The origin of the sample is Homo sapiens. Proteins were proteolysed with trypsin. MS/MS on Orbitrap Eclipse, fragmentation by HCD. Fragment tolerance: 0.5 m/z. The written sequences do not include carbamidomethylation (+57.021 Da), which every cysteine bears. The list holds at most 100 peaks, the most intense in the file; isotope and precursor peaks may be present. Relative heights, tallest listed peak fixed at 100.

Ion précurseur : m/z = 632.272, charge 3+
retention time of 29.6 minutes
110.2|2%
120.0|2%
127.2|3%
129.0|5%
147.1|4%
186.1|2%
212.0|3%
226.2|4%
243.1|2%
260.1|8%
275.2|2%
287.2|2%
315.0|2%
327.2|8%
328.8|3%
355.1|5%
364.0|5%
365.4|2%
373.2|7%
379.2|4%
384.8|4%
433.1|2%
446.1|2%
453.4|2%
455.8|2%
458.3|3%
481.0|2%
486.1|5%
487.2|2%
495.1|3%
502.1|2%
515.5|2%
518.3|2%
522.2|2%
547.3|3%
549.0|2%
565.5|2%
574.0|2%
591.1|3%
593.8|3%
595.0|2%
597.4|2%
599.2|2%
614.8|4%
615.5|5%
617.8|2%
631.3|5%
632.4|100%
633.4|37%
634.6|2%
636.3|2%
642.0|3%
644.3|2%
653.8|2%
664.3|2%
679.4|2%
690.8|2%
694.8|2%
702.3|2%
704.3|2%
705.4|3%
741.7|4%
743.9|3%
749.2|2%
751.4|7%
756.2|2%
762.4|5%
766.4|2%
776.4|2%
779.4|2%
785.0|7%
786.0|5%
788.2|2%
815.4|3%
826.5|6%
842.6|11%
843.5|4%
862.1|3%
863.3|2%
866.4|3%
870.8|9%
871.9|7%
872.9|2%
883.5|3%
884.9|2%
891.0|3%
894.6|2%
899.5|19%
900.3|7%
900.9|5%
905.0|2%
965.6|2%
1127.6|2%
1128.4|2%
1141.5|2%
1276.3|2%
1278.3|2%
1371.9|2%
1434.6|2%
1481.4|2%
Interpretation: PGGDAVDRPFQCACCGK
Confidence: secure, 99%
Other candidates: none close
Modifications: only the fixed ones; Calculated mass: 1893.7920 Da; Intensity explained: 19%; Bonds covered: 9 of 16; Source protein: DNA-binding protein REPIN1 (REPIN1, Q9BWE0); Protein positions: 227-243; Species: Homo sapiens; Precursor neutral mass: 1893.794 Da; Residues the ladder does not order: V6-R8, P9-F10, Q11-C14, C15-G16
What each peak is: {"120.0": "imm. F", "147.1": "y1", "186.1": "y2-H2O", "212.0": "b3", "327.2": "b4", "364.0": "y3", "384.8": "b8^2", "749.2": "y12^2", "766.4": "b14^2", "785.0": "y13^2", "842.6": "y14^2", "870.8": "y15^2", "883.5": "y7", "899.5": "y16^2", "1127.6": "y9", "1128.4": "y9 isotope"}